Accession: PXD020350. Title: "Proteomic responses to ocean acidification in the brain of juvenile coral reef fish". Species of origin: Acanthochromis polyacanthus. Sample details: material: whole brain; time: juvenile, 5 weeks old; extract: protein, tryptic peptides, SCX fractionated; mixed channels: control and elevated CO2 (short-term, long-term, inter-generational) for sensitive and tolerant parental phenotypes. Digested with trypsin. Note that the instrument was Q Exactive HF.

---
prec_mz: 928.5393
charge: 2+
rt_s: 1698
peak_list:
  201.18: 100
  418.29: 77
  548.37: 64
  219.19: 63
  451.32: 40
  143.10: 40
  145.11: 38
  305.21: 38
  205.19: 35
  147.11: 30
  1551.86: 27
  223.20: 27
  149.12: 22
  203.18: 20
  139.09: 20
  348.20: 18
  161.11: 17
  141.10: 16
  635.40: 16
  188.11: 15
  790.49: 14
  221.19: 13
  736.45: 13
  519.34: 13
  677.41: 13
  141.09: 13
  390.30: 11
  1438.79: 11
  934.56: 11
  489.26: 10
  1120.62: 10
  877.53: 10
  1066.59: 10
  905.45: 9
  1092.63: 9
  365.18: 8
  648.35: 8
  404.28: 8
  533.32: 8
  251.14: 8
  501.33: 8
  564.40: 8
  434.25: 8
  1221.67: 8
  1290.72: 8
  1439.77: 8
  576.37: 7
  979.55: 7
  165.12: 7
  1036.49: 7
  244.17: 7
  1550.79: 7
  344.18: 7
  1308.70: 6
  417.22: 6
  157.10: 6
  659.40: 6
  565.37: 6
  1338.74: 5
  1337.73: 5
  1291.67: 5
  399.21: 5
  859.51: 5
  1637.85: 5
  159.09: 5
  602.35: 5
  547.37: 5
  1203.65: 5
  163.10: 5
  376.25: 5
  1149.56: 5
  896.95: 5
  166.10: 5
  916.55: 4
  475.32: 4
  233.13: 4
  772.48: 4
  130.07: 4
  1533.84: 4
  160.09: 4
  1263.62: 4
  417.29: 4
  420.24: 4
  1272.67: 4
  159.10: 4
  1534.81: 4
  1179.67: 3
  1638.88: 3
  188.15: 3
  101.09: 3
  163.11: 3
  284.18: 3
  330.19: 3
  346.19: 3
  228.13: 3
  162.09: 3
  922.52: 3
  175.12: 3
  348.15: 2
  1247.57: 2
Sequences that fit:
* [iTRAQ8plex]-LTGTLSGWTSPK[iTRAQ8plex] (0.99)
Mods: an iTRAQ 8-plex tag on the N-terminus and an iTRAQ 8-plex tag on K12
Chemical formula: C70[13C]14H138N20[15N]2O24
Calculated mass: 1855.0665 Da
Intensity explained: 36%
Bonds covered: 11 of 11
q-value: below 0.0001
Observed mass: 1855.064 Da
Residues whose order the peaks leave open: none
Marked peaks: 418.29 = b1, 548.37 = y2, 451.32 = y1, 305.21 = cleaved tag, 635.40 = y3, 790.49 = b5, 736.45 = y4, 519.34 = b2, 677.41 = b4, 390.30 = a1, 1438.79 = y11, 934.56 = b7, 1120.62 = b8, 877.53 = b6, 1066.59 = y7, 1092.63 = a8, 501.33 = b2-H2O, 1221.67 = b9, 576.37 = b3, 979.55 = y6, 1308.70 = b10, 659.40 = b4-H2O, 1338.74 = y10 13C, 1337.73 = y10, 859.51 = b6-H2O, 159.09 = imm(W), 1203.65 = b9-H2O, 916.55 = b7-H2O, 772.48 = b5-H2O, 1179.67 = y8, 922.52 = y5